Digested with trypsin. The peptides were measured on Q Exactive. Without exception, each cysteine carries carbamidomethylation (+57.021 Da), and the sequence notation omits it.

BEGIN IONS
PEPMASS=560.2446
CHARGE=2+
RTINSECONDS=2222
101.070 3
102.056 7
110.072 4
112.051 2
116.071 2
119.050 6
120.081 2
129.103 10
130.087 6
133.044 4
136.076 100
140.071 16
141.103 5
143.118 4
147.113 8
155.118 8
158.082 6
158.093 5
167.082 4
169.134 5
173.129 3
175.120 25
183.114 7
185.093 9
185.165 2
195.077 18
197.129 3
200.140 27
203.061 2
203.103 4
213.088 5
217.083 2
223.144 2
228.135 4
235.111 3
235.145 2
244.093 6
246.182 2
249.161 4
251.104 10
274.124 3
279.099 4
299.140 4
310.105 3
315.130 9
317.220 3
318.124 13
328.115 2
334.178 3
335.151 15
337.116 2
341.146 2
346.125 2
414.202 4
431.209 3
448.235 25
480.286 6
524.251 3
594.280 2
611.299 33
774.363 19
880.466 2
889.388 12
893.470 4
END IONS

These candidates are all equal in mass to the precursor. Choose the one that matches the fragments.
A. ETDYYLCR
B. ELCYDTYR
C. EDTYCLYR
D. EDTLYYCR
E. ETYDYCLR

Option: A; peptide: ETDYYLCR.

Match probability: 99%
Assignments:
* 102.056 = a(1)
* 133.044 = imm(C(cam))
* 136.076 = imm(Y)
* 158.093 = y(1)-NH3
* 175.120 = y(1)
* 203.103 = a(2)
* 213.088 = b(2)-H2O
* 217.083 = int(TD)
* 251.104 = int(DY-CO)
* 274.124 = int(LC)
* 279.099 = int(DY)
* 328.115 = b(3)-H2O
* 335.151 = y(2)
* 346.125 = b(3)
* 431.209 = y(3)-NH3
* 448.235 = y(3)
* 611.299 = y(4)
* 774.363 = y(5)
* 889.388 = y(6)